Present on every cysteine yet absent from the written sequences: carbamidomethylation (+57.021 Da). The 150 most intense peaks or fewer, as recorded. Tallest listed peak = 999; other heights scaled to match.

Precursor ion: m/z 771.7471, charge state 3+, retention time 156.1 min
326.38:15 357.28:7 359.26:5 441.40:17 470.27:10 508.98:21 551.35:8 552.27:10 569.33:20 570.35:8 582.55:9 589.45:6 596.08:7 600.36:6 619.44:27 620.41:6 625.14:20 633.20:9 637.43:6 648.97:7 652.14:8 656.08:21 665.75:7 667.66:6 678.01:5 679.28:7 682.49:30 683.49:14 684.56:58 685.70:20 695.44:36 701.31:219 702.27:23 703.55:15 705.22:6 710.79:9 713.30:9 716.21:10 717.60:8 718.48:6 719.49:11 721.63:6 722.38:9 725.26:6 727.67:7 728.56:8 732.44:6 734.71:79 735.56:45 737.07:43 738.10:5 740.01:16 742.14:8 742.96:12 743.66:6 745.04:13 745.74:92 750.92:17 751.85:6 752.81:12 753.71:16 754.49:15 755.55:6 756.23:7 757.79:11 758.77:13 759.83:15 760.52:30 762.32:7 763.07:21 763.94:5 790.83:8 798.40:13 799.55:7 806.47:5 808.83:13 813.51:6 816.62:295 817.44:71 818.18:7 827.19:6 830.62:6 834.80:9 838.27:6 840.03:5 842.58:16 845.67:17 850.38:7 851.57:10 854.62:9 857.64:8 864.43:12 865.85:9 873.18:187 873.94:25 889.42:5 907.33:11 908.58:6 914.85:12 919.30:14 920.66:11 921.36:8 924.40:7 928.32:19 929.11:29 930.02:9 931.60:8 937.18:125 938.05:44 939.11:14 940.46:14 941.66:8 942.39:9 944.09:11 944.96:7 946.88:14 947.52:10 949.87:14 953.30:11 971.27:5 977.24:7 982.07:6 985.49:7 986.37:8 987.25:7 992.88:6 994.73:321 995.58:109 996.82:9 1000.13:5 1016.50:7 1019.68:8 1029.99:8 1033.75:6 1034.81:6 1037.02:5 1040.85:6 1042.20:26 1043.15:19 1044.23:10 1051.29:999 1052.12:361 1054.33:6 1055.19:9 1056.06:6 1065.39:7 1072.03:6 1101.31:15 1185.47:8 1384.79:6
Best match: LVLDQLYTGFFSPDKPGLFR
Match confidence: high
Modified residues: none
Molecular formula: C111H165N25O29
Calculated mass: 2312.2205 Da
Order not fixed by the main ion series: L1-V2, Y7-G9, S12-R20
Fragment assignments: 508.98 y9++, 656.08 y11++ +FF, 816.62 y14++ +YTG, 873.18 y15++ +L, 937.18 y16++ +Q, 994.73 y17++ +D, 1051.29 y18++ +L, 701.31 y18+++, 569.33 b5+, 682.49 b6+ +L, 1042.20 y18-H2O++, 570.35 b5+ isotope, 683.49 b6+ isotope

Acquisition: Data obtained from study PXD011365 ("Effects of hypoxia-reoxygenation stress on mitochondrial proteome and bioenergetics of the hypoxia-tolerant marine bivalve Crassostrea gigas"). The sample was sourced from Magallana gigas. The sample: material: gill mitochondria; extract: phosphoprotein-enriched mitochondrial proteins. For digestion, trypsin was used. Fragmentation mode: CID. Fragments were measured at unit resolution, so match them within 0.5 m/z.